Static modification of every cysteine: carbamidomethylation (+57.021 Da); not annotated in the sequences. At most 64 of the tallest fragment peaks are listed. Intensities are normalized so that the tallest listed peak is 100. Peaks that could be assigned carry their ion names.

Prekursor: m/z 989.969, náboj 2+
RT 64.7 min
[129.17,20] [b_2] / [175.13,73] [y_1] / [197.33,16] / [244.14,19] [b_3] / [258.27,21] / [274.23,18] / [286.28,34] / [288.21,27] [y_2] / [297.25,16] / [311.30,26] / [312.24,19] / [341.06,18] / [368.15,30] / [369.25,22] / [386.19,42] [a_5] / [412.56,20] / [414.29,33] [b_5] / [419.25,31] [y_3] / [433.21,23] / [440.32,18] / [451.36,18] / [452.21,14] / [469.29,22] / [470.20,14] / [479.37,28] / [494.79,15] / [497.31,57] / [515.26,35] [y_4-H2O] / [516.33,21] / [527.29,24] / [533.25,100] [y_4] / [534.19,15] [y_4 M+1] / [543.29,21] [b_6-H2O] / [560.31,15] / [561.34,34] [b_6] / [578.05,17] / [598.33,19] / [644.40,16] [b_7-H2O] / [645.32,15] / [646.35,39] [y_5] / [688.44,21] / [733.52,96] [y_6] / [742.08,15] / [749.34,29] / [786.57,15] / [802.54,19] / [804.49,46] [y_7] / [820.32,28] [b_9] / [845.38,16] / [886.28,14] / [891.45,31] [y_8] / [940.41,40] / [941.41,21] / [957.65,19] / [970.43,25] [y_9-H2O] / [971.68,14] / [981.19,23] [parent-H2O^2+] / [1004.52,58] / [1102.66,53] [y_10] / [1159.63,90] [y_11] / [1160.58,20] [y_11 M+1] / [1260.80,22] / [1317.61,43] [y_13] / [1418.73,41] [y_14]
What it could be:
* GAN[+0.9840]GLM[+15.9949]TGTGNPSASINMIR (prob. 98%)
Share of listed intensity explained: 54%
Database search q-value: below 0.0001
Residues the ladder does not order: G1-A2, G4-L5, G8-T9, N11-P12

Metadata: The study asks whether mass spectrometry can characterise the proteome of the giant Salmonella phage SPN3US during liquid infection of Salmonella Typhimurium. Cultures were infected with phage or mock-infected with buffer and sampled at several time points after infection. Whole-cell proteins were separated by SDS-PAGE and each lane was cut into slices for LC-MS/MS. Proteins were subjected to digestion with trypsin. These spectra were measured on Orbitrap Fusion Lumos. Fragment tolerance: 0.5 m/z.